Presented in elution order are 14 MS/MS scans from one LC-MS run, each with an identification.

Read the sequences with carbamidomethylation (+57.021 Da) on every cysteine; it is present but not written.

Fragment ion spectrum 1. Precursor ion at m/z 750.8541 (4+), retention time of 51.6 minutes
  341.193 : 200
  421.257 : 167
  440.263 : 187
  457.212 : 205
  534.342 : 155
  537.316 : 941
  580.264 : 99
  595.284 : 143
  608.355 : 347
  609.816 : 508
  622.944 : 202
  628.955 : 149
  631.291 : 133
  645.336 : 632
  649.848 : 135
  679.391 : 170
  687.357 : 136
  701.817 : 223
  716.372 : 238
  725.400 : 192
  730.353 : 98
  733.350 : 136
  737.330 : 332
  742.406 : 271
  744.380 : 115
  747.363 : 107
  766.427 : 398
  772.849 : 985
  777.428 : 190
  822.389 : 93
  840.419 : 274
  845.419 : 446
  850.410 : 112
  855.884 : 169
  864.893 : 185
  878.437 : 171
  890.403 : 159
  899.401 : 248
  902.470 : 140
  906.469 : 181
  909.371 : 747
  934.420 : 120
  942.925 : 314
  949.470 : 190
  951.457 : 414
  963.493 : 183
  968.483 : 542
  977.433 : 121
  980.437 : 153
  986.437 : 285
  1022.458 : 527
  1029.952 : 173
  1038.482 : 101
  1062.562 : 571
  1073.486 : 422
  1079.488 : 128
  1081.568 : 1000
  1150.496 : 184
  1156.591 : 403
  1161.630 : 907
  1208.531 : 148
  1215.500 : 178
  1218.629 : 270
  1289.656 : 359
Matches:
#1 HGEVHASFDVEHGAAPSSSSSSASAAPPPAR - 90%
Modifications: none
Measured neutral mass: 2999.387 Da
Labelled peaks:
y4 440.263
y5 537.316
y6 608.355
b6 631.291
y7 679.391
b13++ 701.817
b14++ 737.330
y8 766.427
b15++ 772.849
b17-H2O++ 855.884
b17++ 864.893
b18-H2O++ 899.401
y10-H2O 906.469
b19-H2O++ 942.925
b9 980.437
b20-H2O++ 986.437
b21-H2O++ 1029.952
b10 1079.488
b11 1208.531
Another precursor seems to contribute: LVAHLQDEGVVHGK/2 at m/z 751.41, with y3 341.193, b4 421.257, b5 534.342, y7 725.400, b7 777.428, y8 840.419, b9 963.493, y9 968.483, b10 1062.562, y10 1081.568, b11 1161.630, y11 1218.629, y12 1289.656

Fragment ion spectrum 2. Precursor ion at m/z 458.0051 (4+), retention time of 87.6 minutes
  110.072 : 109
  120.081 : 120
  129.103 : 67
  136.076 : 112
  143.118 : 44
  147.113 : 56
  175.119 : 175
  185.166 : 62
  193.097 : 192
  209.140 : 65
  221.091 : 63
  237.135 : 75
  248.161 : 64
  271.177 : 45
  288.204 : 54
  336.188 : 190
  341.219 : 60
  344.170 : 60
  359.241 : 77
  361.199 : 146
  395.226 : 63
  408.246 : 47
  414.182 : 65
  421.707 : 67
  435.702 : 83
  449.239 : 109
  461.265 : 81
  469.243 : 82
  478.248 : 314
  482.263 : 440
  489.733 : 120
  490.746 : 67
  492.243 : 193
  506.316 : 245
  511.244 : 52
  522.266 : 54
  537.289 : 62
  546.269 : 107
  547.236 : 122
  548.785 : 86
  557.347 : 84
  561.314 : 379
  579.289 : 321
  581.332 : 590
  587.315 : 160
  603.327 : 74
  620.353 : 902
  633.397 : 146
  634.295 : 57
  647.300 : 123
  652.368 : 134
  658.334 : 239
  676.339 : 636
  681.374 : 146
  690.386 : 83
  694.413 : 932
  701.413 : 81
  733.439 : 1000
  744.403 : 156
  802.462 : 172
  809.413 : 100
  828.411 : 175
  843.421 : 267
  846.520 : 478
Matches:
#1 LAQHHTGTHLLNFALR - 99%
Modifications: none
Measured neutral mass: 1827.991 Da
Labelled peaks:
H immonium 110.072
F immonium 120.081
y1 175.119
y2-NH3 271.177
y2 288.204
int. LLN 341.219
y3 359.241
b9++ 492.243
y4 506.316
b10++ 548.785
b5 587.315
y5-NH3 603.327
y5 620.353
y12-H2O++ 681.374
y12++ 690.386
y6 733.439
b8-H2O 828.411
y7 846.520

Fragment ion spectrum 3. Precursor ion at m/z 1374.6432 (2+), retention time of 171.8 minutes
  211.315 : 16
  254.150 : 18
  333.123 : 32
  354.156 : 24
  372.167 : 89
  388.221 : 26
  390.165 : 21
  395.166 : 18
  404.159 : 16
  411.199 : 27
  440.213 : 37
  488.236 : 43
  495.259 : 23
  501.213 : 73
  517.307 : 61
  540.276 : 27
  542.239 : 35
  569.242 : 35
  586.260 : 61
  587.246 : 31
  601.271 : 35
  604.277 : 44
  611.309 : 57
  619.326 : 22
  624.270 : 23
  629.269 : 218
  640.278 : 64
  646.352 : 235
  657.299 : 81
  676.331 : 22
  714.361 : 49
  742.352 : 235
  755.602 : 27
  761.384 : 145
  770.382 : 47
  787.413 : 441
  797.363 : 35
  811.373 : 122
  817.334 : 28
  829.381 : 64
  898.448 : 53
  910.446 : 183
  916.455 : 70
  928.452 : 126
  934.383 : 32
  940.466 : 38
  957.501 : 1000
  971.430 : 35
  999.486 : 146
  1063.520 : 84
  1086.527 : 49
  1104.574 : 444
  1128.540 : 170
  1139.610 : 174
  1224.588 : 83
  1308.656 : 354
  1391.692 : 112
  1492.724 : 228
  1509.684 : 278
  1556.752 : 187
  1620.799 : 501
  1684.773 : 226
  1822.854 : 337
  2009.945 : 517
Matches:
#1 ATVANM[Oxidation]APEYGATM[Oxidation]GFFPVDEQTLR - 90%
Modifications: oxidation on M6 and oxidation on M14
Measured neutral mass: 2747.272 Da
Labelled peaks:
b3-H2O 254.150
int. ANM[Oxidation] 333.123
int. PEY 390.165
int. ANM[Oxidation]A 404.159
b5-NH3 440.213
y4 517.307
b6-CH4SO 540.276
b6-H2O 586.260
b6-NH3 587.246
b6 604.277
y5 646.352
b7-H2O 657.299
y6 761.384
y8-NH3 940.466
y8 957.501
y9 1104.574
b12-CH4SO 1128.540
y11 1308.656
y12-CH4SO 1391.692
y13 1556.752
y15-CH4SO 1620.799
y15 1684.773

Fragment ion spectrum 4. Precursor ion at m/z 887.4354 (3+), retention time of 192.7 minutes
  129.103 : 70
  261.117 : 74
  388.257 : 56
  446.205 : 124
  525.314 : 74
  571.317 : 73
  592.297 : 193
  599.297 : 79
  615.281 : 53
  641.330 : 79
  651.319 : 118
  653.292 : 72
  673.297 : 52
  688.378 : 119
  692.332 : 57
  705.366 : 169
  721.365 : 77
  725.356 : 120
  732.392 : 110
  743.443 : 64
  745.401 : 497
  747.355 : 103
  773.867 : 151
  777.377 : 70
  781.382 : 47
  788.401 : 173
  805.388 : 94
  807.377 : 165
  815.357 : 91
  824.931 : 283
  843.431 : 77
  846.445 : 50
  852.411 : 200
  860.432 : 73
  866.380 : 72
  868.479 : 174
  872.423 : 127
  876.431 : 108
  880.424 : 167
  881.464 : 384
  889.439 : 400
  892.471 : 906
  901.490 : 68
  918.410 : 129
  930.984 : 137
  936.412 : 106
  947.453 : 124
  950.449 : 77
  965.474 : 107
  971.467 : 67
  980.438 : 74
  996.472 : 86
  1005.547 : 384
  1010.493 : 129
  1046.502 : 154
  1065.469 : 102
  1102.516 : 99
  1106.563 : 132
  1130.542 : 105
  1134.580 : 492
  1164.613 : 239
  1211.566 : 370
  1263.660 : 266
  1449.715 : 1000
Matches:
#1 FKPAYNPYTEPSMEIFGYHAGLK - 90%
Modifications: none
Measured neutral mass: 2659.284 Da
Labelled peaks:
y1-H2O 129.103
y4 388.257
int. PAYN 446.205
y5 525.314
y6 688.378
b6 721.365
y13++ 725.356
y7 745.401
y14-NH3++ 781.382
y8 892.471
y9 1005.547
y10 1134.580
b10 1211.566
y13 1449.715

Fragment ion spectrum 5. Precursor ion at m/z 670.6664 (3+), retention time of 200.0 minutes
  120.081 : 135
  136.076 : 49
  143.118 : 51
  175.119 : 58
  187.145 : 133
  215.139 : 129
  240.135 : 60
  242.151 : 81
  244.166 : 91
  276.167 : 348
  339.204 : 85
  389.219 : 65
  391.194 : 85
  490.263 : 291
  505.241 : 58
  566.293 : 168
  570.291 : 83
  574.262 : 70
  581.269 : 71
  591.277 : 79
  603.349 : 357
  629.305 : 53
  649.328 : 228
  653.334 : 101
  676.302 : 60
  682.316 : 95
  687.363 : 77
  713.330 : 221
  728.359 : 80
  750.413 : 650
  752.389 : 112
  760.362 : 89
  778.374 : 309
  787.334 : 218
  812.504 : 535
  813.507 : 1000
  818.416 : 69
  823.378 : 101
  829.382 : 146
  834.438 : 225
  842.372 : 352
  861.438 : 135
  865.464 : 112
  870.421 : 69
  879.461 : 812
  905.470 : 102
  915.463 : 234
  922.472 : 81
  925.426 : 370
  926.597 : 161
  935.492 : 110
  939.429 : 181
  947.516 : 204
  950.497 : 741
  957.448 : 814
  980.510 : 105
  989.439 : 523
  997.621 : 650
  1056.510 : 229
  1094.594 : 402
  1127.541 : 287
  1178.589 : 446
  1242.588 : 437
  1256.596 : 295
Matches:
#1 TLVWNGPPGVFEM[Oxidation]SNFAK - 99%
Modifications: oxidation on M13
Measured neutral mass: 2008.977 Da
Labelled peaks:
F immonium 120.081
a2 187.145
b2 215.139
y4++ 240.135
y5 566.293
y6-CH4SO 649.328
b6-H2O 653.334
y6 713.330
y7-CH4SO 778.374
y7 842.372
b8 865.464
b9 922.472
y8 989.439
y11-CH4SO 1178.589
y11 1242.588
Another precursor seems to contribute: GLSEGHTFQVAEFIVDTR/3 at m/z 669.34, with y1 175.119, y2 276.167, y3 391.194, y4 490.263, b6 581.269, y5 603.349, b7 682.316, y6 750.413, b8 829.382, y7 879.461, y8 950.497, b9 957.448, b10 1056.510, b12 1256.596

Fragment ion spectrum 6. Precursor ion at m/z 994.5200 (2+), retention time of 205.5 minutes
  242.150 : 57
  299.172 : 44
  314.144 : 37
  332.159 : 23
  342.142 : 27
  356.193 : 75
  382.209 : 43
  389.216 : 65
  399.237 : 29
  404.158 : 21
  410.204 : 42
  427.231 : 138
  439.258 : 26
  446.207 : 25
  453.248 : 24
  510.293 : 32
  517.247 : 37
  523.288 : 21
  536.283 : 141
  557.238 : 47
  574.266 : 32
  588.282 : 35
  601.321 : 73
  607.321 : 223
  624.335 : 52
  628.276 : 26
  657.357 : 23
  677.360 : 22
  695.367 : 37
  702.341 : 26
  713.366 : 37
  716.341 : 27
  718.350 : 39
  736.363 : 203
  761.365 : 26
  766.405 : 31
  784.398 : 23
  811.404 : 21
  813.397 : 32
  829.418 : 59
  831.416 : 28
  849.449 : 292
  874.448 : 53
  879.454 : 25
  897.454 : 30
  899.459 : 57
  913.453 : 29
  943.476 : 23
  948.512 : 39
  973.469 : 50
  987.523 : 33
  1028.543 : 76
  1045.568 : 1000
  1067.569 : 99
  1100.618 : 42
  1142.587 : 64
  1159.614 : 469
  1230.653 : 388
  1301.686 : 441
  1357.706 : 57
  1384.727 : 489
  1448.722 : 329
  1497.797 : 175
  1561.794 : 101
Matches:
#1 IQNAIM[Oxidation]AANPVLEAFGNAK - 99%
Modifications: oxidation on M6
Measured neutral mass: 1987.025 Da
Labelled peaks:
b2 242.150
int. NAI 299.172
int. QNA 314.144
b3 356.193
int. ANPV 382.209
y4 389.216
a4 399.237
int. M[Oxidation]AAN 404.158
b4-NH3 410.204
b4 427.231
int. PVLE 439.258
int. NAIM[Oxidation] 446.207
int. PVLEA 510.293
y10++ 523.288
y5 536.283
y6 607.321
int. PVLEAF 657.357
y7-H2O 718.350
y7 736.363
b8 829.418
y8 849.449
b9 943.476
y9 948.512
y10-NH3 1028.543
y10 1045.568
y11-NH3 1142.587
y11 1159.614
y12 1230.653
y13 1301.686
y14-CH4SO 1384.727
y14 1448.722
y15 1561.794

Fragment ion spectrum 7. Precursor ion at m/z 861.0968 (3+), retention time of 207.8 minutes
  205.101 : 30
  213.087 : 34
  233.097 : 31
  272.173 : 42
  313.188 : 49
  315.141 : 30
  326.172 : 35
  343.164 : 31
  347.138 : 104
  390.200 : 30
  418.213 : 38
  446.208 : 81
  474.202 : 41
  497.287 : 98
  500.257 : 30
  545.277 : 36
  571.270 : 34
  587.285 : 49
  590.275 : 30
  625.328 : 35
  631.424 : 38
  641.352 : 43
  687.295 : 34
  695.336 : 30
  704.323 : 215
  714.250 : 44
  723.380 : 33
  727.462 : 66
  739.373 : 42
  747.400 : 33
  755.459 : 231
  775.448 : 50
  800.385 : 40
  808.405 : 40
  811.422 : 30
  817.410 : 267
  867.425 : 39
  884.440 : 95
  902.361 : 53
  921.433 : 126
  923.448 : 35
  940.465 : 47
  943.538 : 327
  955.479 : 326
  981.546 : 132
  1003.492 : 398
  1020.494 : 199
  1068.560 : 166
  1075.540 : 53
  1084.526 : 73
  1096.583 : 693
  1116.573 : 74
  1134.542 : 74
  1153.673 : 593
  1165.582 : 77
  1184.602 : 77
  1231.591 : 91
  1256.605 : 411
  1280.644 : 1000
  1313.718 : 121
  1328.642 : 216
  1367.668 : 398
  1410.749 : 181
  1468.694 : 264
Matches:
#1 TMNVVVAIEEQSPDIAQCVHVNK - 90%
Modifications: only the fixed ones
Measured neutral mass: 2580.269 Da
Labelled peaks:
a2 205.101
b2 233.097
int. NVV 313.188
int. PDI 326.172
b3 347.138
a4 418.213
b4 446.208
y4 497.287
b5 545.277
y13-H2O++ 739.373
y7-NH3 867.425
y7 884.440
y8 955.479
y9 1068.560
y10-H2O 1165.582
y11 1280.644
y12 1367.668
Another precursor seems to contribute: LQFRPLPEDCPDLWLNAENEK/3 at m/z 862.09, with y3 390.200, y5 590.275, y6 704.323, b6 755.459, y7 817.410, b8 981.546, y8 1003.492, b9 1096.583, y9 1116.573, y10 1231.591, b10 1256.605, y11 1328.642, b12 1468.694

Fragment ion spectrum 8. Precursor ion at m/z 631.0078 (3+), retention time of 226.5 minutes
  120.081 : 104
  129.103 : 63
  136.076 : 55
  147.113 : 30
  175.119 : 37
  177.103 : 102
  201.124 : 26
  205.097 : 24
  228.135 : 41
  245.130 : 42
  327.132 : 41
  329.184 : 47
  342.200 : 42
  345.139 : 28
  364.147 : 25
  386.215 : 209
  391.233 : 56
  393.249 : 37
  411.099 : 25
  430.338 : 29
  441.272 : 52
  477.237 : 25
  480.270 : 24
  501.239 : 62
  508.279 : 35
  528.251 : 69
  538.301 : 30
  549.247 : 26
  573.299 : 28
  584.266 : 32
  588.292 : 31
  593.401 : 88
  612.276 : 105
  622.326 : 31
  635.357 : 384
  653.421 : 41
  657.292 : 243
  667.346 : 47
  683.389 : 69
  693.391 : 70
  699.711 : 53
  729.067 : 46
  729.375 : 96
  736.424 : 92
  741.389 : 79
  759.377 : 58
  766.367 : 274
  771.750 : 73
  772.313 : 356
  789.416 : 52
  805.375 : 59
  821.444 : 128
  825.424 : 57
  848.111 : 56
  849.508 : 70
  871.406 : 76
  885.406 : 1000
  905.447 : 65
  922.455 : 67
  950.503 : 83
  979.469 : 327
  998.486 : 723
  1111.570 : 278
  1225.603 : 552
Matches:
#1 LIDVLVTSAGGVEEDFVK - 90%
Modifications: none
Measured neutral mass: 1890.002 Da
Labelled peaks:
F immonium 120.081
y1-H2O 129.103
y1 147.113
b3 342.200
y3 393.249
b4 441.272
y4 508.279
b6 653.421
y6 766.367
y8 922.455
y9 979.469

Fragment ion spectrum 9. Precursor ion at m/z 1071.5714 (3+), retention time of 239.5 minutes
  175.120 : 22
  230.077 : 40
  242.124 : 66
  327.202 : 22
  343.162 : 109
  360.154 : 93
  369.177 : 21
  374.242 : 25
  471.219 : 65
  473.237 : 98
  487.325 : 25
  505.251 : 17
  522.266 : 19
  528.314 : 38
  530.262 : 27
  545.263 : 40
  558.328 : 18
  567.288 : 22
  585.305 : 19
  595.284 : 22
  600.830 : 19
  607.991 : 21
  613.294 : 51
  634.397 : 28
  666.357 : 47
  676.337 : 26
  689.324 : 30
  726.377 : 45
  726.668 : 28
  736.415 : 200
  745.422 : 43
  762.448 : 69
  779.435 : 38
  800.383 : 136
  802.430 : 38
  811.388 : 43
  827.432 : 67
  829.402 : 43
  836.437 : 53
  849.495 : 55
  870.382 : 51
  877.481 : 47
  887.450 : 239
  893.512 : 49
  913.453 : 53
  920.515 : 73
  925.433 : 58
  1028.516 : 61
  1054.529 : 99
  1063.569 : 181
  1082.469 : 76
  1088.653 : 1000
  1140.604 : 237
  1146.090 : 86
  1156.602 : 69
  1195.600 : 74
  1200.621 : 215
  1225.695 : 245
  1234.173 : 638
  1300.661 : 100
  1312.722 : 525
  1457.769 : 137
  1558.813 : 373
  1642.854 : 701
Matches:
#1 QTQIMVELKNDLQITGSLHSVDQFLNIK - 90%
Modifications: none
Measured neutral mass: 3211.692 Da
Labelled peaks:
y3 374.242
y4 487.325
y10++ 600.830
y5 634.397
y6-NH3 745.422
y6 762.448
y7 877.481
y9 1063.569
y10 1200.621
b11 1300.661
y13 1457.769
y14 1558.813

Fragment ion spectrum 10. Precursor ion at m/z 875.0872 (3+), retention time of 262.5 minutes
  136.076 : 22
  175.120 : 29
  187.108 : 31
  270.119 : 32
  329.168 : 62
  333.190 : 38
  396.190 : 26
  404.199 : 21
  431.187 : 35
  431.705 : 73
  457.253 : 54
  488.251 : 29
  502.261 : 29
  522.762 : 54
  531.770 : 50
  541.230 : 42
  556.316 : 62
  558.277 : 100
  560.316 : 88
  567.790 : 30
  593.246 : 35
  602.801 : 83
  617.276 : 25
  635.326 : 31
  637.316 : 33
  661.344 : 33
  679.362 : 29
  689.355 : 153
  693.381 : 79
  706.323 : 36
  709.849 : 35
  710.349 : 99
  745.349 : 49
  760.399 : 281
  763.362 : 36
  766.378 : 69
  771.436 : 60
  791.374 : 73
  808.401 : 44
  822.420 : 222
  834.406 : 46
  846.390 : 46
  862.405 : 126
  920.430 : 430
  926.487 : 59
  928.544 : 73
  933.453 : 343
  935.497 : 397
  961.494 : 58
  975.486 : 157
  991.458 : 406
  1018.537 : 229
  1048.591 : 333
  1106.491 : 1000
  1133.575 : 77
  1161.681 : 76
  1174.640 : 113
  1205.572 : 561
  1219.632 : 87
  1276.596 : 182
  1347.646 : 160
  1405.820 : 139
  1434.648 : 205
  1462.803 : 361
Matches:
#1 DVPGAAEDLHALSAAVDACAEQVASR - 90%
Modifications: only the fixed ones
Measured neutral mass: 2622.240 Da
Labelled peaks:
y1 175.120
a2 187.108
y3 333.190
y5 560.316
y6 689.355
b15++ 709.849
y7 760.399
y8 920.430
y9 991.458
y10 1106.491
y11 1205.572
b13 1276.596
b14 1347.646
y14 1434.648

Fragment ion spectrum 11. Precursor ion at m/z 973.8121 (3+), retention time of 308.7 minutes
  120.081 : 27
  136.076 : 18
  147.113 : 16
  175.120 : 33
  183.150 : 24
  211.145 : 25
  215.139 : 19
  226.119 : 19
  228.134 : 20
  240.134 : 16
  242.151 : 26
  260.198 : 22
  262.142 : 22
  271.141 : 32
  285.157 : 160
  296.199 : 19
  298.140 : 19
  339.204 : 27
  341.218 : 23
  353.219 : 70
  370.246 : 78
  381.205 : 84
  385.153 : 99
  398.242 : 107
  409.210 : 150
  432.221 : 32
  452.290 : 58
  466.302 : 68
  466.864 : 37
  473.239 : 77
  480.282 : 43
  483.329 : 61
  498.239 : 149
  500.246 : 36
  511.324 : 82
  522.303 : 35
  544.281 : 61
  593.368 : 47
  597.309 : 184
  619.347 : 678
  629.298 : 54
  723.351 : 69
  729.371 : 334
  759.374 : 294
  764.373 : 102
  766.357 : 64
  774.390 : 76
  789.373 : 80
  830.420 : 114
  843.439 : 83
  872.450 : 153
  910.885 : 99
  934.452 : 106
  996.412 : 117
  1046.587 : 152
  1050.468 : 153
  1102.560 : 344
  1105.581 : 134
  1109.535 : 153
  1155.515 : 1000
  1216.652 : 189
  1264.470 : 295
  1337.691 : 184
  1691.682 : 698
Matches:
#1 IGNLLVPNSNYCHFEDWIQPIFDK - 90%
Modifications: only the fixed ones
Measured neutral mass: 2918.414 Da
Labelled peaks:
F immonium 120.081
Y immonium 136.076
y1 147.113
y2 262.142
b3 285.157
int. IQP 339.204
int. NLL 341.218
a4 370.246
b4 398.242
y3 409.210
int. IQPI 452.290
int. PIFD 473.239
a5 483.329
b5 511.324
b6-NH3 593.368
y5 619.347
y18++ 1155.515

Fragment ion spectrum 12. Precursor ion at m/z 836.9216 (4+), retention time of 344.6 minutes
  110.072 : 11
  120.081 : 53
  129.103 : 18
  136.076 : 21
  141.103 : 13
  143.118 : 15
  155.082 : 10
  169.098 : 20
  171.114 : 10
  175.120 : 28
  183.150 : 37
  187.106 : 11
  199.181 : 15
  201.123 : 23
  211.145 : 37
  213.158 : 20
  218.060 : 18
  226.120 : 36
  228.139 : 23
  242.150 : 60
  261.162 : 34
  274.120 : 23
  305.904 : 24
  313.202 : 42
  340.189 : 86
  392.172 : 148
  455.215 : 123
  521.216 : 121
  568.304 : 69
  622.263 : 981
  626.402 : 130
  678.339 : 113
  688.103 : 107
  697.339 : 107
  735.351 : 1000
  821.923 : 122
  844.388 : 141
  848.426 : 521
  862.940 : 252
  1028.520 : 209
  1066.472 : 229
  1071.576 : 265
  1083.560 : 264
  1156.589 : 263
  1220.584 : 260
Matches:
#1 AGLPLEDLEFVQFHPTGIFPAGCLITEGCR - 90%
Modifications: only the fixed ones
Measured neutral mass: 3343.657 Da
Labelled peaks:
H immonium 110.072
F immonium 120.081
int. PA-CO 141.103
int. GL-CO 143.118
int. PA 169.098
int. GL 171.114
y1 175.120
int. LP-CO 183.150
int. LP 211.145
int. GC 218.060
int. PAG 226.120
b3 242.150
int. IF 261.162
int. PLE 340.189
y3 392.172
int. PLED 455.215
y4 521.216
int. PLEDL 568.304
y5 622.263
y18+++ 678.339
int. PLEDLE 697.339
y6 735.351
y7 848.426

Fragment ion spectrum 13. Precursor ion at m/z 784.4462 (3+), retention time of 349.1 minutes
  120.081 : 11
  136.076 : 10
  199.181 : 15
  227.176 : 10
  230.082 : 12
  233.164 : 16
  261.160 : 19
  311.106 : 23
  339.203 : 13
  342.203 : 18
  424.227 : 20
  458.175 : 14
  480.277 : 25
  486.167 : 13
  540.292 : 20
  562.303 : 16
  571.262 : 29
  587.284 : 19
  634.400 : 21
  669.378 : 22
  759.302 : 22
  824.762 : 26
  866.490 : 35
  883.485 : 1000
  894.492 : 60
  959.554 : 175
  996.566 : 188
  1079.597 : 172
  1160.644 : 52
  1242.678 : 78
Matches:
#1 LIDLVDPQILASNPEVNFLLK - 90%
Modifications: none
Measured neutral mass: 2350.317 Da
Labelled peaks:
F immonium 120.081
a2 199.181
b2 227.176
int. PQI 339.203
b3 342.203
y8++ 480.277
int. PEVNF 587.284
y5 634.400
b6 669.378
b8 894.492
y8 959.554
y18-H2O++ 996.566
y10 1160.644

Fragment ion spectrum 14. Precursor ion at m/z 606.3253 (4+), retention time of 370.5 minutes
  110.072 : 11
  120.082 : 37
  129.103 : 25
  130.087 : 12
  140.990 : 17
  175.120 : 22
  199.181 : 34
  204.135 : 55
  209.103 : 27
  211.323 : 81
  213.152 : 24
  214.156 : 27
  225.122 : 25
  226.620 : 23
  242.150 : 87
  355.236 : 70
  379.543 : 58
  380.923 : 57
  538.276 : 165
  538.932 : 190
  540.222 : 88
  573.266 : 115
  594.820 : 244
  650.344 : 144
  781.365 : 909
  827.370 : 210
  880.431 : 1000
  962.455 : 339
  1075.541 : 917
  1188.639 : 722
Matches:
#1 AHPDVFNVLLQILDDGRVTDGK - 90%
Modifications: none
Measured neutral mass: 2421.272 Da
Labelled peaks:
H immonium 110.072
F immonium 120.082
y1-H2O 129.103
y1-NH3 130.087
y2 204.135
b2 209.103
int. LQ-CO 214.156
int. LQ 242.150
int. LLQ 355.236
y10++ 538.276
int. PDVFN 573.266
y11++ 594.820
b7 781.365
b8 880.431
y9 962.455
y10 1075.541
y11 1188.639

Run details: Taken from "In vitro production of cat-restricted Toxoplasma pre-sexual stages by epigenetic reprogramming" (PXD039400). The study's record names Homo sapiens and Toxoplasma gondii RH. Conditions of this sample: strain: RH AP2XII-1 mAID / AP2XI-2 mAID; material: infected human foreskin fibroblast cells; genotype: AP2XII-1 and AP2XI-2 conditional double knockdown (auxin-inducible degron); treatment: indole-3-acetic acid (AP2 depletion); time: 48 h; medium: DMEM with 10% fetal bovine serum. Peptides were produced with trypsin as the protease. The mass spectrometer was Q Exactive HF.